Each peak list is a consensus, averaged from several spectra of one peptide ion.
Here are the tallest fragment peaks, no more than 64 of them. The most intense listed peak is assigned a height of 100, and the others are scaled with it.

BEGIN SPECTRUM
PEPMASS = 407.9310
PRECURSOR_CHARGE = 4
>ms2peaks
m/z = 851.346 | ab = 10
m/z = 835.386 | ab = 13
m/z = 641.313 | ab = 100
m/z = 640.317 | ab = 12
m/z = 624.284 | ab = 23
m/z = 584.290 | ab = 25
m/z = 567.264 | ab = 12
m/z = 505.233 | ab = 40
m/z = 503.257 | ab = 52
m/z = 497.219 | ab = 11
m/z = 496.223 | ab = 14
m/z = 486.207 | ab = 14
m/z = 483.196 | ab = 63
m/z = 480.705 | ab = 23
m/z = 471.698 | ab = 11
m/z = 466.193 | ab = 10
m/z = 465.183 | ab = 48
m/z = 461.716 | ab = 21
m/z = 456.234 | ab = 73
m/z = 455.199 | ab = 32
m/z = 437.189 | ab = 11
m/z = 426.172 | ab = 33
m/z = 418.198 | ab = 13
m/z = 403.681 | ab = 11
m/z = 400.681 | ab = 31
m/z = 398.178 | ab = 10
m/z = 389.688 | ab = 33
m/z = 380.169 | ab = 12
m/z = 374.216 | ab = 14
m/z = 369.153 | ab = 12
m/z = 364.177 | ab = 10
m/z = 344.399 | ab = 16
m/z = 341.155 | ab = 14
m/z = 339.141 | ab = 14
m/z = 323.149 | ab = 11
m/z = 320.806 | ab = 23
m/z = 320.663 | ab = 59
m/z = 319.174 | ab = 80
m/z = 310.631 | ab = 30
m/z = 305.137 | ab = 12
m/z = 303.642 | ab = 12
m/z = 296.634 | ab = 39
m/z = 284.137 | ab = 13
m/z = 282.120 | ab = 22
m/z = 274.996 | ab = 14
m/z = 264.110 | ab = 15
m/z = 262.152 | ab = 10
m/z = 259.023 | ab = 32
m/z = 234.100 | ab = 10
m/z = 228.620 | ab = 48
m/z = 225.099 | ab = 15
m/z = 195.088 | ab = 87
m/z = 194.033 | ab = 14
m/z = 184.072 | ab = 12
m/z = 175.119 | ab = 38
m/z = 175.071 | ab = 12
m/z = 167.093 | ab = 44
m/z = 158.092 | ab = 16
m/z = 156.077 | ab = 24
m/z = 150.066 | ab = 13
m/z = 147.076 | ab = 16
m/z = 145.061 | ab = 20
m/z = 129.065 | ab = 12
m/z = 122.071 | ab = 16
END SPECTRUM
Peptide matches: {"HGSGSGHSSGHGQHGSR": 0.99}
PTMs: none
Matched intensity: 68%
From protein: Hornerin (HRNR, Q86YZ3)
Stretches of unproven order: H1-G2
Annotation: internal-GS at 145.061, internal-SS-CO at 147.076, y1-NH3 at 158.092, a2 at 167.093, internal-SS at 175.071, y1 at 175.119, b2 at 195.088, internal-HS at 225.099, y4^2+ at 228.620, y2 at 262.152, b3-H2O at 264.110, b3 at 282.120, y5-NH3^2+ at 284.137, b7^2+ at 310.631, y3 at 319.174, internal-HGQ at 323.149, b4 at 339.141, internal-SGHS at 369.153, internal-GHGQ at 380.169, y7^2+ at 389.688, a5 at 398.178, precursor-NH3^4+ at 403.681, y8^2+ at 418.198, b5 at 426.172, a6 at 455.199, y4 at 456.234, y9^2+ at 461.716, b6-H2O at 465.183, b6-H2O isotope at 466.193, b6 at 483.196, y10-H2O^2+ at 496.223, y10^2+ at 505.233, y5-NH3 at 567.264, y5 at 584.290, y6-NH3 at 624.284, y6 at 641.313, y8 at 835.386, b10 at 851.346

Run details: Sample source (organism): Homo sapiens. Precursors were fragmented using HCD.